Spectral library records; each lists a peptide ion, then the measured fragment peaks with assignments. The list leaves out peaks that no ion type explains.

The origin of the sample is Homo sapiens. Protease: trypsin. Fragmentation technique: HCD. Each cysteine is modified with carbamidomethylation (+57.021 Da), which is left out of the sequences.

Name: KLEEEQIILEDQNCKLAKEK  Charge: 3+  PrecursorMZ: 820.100
101.072(7)(imm. Q) 102.055(8)(imm. E) 129.103(100)(y1-H2O) 130.086(11)(y1-NH3) 147.113(12)(y1) 199.180(5)(internal II-CO) 200.140(4)(internal AK) 215.139(7)(internal LE-CO)
224.176(4)(b2-H2O) 227.176(5)(internal II) 240.099(6)(internal EQ-H2O) 241.081(7)(internal EE-H2O) 242.186(5)(b2) 243.134(11)(internal LE) 244.093(4)(internal DQ) 258.109(7)(internal EQ)
258.145(19)(y2-H2O) 259.094(4)(internal EE) 276.155(11)(y2) 353.220(4)(b3-H2O) 369.141(5)(internal EEQ-H2O) 371.231(4)(b3) 387.150(7)(internal EEQ) 404.251(8)(y3)
475.288(9)(y4) 516.196(5)(internal EEEQ) 551.294(6)(y9-NH3++) 588.373(8)(y5) 617.315(4)(y10++) 716.462(4)(y6) 739.366(4)(b6-H2O) 740.350(7)(b6-NH3)
757.373(18)(b6) 842.469(5)(y14-H2O++) 852.450(4)(b7-H2O) 853.436(6)(b7-NH3) 870.462(24)(b7) 876.494(4)(y7) 983.544(13)(b8) 990.544(7)(y8)
1101.562(5)(y9-NH3) 1233.634(6)(y10) 1362.673(7)(y11) 1475.757(8)(y12)
Match confidence: 0.99